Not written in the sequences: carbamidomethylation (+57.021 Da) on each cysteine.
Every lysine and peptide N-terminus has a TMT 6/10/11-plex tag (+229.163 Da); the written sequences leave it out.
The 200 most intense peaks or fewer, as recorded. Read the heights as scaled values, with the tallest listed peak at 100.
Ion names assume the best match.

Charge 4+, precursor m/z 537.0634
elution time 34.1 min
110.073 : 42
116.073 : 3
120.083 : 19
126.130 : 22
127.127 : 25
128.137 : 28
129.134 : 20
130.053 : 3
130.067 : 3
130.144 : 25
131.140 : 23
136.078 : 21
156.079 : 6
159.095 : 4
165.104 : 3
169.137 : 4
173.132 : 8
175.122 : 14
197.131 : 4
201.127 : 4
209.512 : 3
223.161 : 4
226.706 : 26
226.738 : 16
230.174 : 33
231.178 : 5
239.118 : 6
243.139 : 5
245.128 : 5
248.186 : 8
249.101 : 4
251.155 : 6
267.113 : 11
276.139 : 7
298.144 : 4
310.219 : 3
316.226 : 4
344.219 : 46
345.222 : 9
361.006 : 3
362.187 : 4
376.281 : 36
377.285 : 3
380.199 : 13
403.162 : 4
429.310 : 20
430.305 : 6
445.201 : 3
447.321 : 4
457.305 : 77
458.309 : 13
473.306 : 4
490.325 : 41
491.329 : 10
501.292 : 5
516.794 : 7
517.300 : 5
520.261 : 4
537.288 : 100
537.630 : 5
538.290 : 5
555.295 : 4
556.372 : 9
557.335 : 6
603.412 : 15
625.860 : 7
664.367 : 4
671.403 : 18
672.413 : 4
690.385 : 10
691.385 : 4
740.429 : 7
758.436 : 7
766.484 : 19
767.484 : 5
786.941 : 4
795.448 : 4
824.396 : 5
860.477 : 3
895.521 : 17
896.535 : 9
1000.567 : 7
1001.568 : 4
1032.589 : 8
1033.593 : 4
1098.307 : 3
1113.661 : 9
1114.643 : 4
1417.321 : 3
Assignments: 110.073 [Imm-H], 126.130 [reporter ion], 127.127 [reporter ion], 128.137 [reporter ion], 129.134 [reporter ion], 130.144 [reporter ion], 131.140 [reporter ion], 136.078 [Imm-Y], 173.132 [internal-SL-CO], 201.127 [internal-SL], 223.161 [internal-LH-CO], 230.174 [cleaved tag], 231.178 [cleaved tag isotope], 239.118 [internal-HE-CO], 243.139 [internal-LE], 249.101 [internal-HE-H2O], 251.155 [internal-LH], 267.113 [internal-HE], 316.226 [a(1)], 344.219 [b(1)], 345.222 [b(1) isotope], 362.187 [internal-ELH-H2O], 376.281 [y(1)], 377.285 [y(1) isotope], 380.199 [internal-ELH], 429.310 [a(2)], 445.201 [internal-DSLE], 457.305 [b(2)], 458.309 [b(2) isotope], 473.306 [y(2)-NH3], 490.325 [y(2)], 491.329 [y(2) isotope], 516.794 [y(6)(2+)], 517.300 [y(6)(2+) isotope], 556.372 [b(3)], 603.412 [y(3)], 625.860 [b(9)(2+)], 671.403 [b(4)], 672.413 [b(4) isotope], 690.385 [b(10)(2+)], 740.429 [b(5)-H2O], 758.436 [b(5)], 766.484 [y(4)], 767.484 [y(4) isotope], 895.521 [y(5)], 896.535 [y(5) isotope], 1000.567 [b(7)], 1001.568 [b(7) isotope], 1032.589 [y(6)], 1033.593 [y(6) isotope], 1113.661 [b(8)]
Peptide matches:
  NLVDSLELHEYINK, secure, 99%
Chemical formula: C91[13C]8H159N21[15N]2O29 | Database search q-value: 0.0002 | Order not shown by the fragments: L6-E7

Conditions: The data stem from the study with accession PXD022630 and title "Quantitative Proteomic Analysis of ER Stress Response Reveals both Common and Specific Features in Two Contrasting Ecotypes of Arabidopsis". The biological source of the sample is Arabidopsis thaliana. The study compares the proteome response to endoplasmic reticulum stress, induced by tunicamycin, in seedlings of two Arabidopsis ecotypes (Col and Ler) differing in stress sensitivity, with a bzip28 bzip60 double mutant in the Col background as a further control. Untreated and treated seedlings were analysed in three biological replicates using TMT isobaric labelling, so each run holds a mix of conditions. The sample: material: whole seedlings. Cleavage enzyme: trypsin. The mass spectrometer used was Q Exactive, with HCD as the fragmentation method.